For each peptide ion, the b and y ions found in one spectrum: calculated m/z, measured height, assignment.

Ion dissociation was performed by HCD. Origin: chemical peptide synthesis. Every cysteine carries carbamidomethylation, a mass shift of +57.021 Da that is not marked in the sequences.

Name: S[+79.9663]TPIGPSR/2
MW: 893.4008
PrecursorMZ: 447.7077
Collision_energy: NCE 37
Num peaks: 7
175.119 13 y1
262.151 1 y2
313.685 21 y6 2+
359.204 12 y3
416.225 100 y4
529.309 89 y5
626.362 32 y6

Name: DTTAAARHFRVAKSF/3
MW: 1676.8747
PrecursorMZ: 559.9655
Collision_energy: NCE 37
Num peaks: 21
166.086 40 y1
217.082 14 b2
253.118 15 y2
318.130 1 b3
381.213 3 y3
452.250 1 y4
496.277 2 y8 2+
551.319 1 y5
564.289 4 b10 2+
574.328 1 y9 2+
609.846 5 y10 2+
645.365 25 y11 2+
680.883 59 y12 2+
687.342 3 b7
707.420 2 y6
713.389 35 b13 2+
731.407 100 y13 2+
756.905 5 b14 2+
781.931 6 y14 2+
854.488 1 y7
991.547 4 y8

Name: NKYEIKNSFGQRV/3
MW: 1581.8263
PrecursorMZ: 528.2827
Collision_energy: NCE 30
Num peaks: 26
118.086 1 y1
136.074 3 immonium Y
243.145 17 b2
274.187 2 y2
303.672 2 y5 2+
388.719 2 b6 2+
402.246 2 y3
404.209 3 y7 2+
406.208 14 b3
445.740 5 b7 2+
459.267 34 y4
468.257 17 y8 2+
489.256 5 b8 2+
524.799 22 y9 2+
535.251 11 b4
589.320 18 y10 2+
606.336 26 y5
648.335 17 b5
670.852 100 y11 2+
693.368 31 y6
734.899 6 y12 2+
776.430 5 b6
807.411 36 y7
935.506 6 y8
1048.590 2 y9
1177.632 1 y10

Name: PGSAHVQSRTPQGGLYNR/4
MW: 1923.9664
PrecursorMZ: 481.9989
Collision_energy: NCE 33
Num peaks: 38
155.081 4 b2
175.119 13 y1
225.608 23 b5 2+
242.114 4 b3
275.143 3 b6 2+
289.162 5 y2
313.151 9 b4
339.172 4 b7 2+
341.177 1 b10 3+
416.214 5 b12 3+
450.210 37 b5
452.225 30 y3
452.735 5 y8 2+
454.229 7 b14 3+
460.738 3 b9 2+
503.259 1 y9 2+
511.262 4 b10 2+
538.282 25 y14 3+
549.278 5 b6
561.961 6 y15 3+
565.309 6 y4
581.310 7 y10 2+
590.971 6 y16 3+
609.978 57 y17 3+
622.331 7 y5
623.818 4 b12 2+
624.826 40 y11 2+
652.329 3 b13 2+
679.352 28 y6
680.839 32 b14 2+
688.855 100 y12 2+
737.381 2 b15 2+
738.389 68 y13 2+
806.919 11 y14 2+
807.411 16 y7
842.437 2 y15 2+
904.464 10 y8
1005.511 4 y9

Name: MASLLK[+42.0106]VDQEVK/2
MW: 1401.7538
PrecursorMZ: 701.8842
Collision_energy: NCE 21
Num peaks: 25
147.113 34 y1
203.085 17 b2
246.181 11 y2
290.117 15 b3
375.224 14 y3
403.201 19 b4
500.787 11 y8 2+
503.282 15 y4
516.285 29 b5
557.329 15 y9 2+
600.845 49 y10 2+
618.309 49 y5
636.364 8 y11 2+
686.391 32 b6
717.378 71 y6
785.459 22 b7
887.483 100 y7
900.486 9 b8
1000.567 65 y8
1028.544 8 b9
1113.651 14 y9
1157.587 10 b10
1200.683 29 y10
1256.656 29 b11
1271.721 6 y11

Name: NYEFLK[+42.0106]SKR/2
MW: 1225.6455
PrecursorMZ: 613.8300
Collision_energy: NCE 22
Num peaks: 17
175.119 24 y1
278.114 70 b2
303.214 5 y2
390.246 29 y3
407.156 50 b3
410.756 8 y6 2+
475.277 59 y7 2+
554.225 18 b4
556.809 57 y8 2+
560.352 37 y4
667.309 11 b5
673.436 47 y5
820.504 85 y6
837.414 12 b6
924.446 3 b7
949.547 100 y7
1052.541 5 b8

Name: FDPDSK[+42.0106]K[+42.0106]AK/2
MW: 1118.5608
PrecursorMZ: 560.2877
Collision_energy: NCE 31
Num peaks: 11
147.113 4 y1
218.150 2 y2
263.103 9 b2
388.255 5 y3
429.240 100 y7 2+
486.753 3 y8 2+
558.361 3 y4
645.393 19 y5
760.420 23 y6
857.473 37 y7
972.500 3 y8

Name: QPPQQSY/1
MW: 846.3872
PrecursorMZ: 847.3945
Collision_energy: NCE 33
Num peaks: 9
182.081 13 y1
226.119 73 b2
269.113 7 y2
397.172 24 y3
451.230 9 b4
579.289 5 b5
622.283 100 y5
666.321 6 b6
719.336 13 y6

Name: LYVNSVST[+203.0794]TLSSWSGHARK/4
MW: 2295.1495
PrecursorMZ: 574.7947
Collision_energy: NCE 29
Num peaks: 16
147.113 2 y1
277.155 100 b2
374.251 3 y3
376.223 12 b3
464.741 3 y8 2+
490.266 5 b4
508.257 6 y9 2+
564.799 7 y10 2+
568.331 6 y5
577.298 6 b5
615.323 7 y11 2+
655.363 8 y6
841.443 6 y7
860.437 48 y14 2+
928.475 8 y8
1015.507 9 y9

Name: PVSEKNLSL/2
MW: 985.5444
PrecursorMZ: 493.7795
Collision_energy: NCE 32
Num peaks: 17
132.102 33 y1
197.128 75 b2
219.134 42 y2
284.160 10 b3
328.174 4 b6 2+
384.716 6 b7 2+
413.203 11 b4
428.232 13 b8 2+
446.261 3 y4
541.298 17 b5
574.356 23 y5
655.341 17 b6
703.398 10 y6
768.425 19 b7
790.430 100 y7
855.457 9 b8
889.499 34 y8

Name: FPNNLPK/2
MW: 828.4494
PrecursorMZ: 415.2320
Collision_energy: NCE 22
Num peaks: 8
147.113 3 y1
244.166 13 y2
245.128 6 b2
341.698 100 y6 2+
471.293 1 y4
473.214 1 b4
585.336 23 y5
682.388 49 y6

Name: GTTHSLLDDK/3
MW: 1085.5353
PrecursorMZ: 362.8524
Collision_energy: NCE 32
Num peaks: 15
147.113 43 y1
159.076 12 b2
245.629 2 y4 2+
262.140 100 y2
377.167 43 y3
397.183 2 b4
414.217 13 y7 2+
464.740 7 y8 2+
484.215 3 b5
490.251 29 y4
515.264 1 y9 2+
597.299 2 b6
603.335 7 y5
690.367 28 y6
827.426 3 y7

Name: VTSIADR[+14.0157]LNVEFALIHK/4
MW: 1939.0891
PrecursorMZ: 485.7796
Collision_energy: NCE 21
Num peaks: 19
201.123 23 b2
284.172 1 y2
364.726 4 y6 2+
397.256 2 y3
429.248 2 y7 2+
478.782 2 y8 2+
492.777 3 b9 2+
510.340 5 y4
513.960 7 y13 3+
542.311 1 b10 2+
551.654 7 y14 3+
580.665 100 y15 3+
606.833 2 b11 2+
614.348 60 y16 3+
728.445 10 y6
734.917 3 y12 2+
770.436 26 y13 2+
826.978 6 y14 2+
857.488 3 y7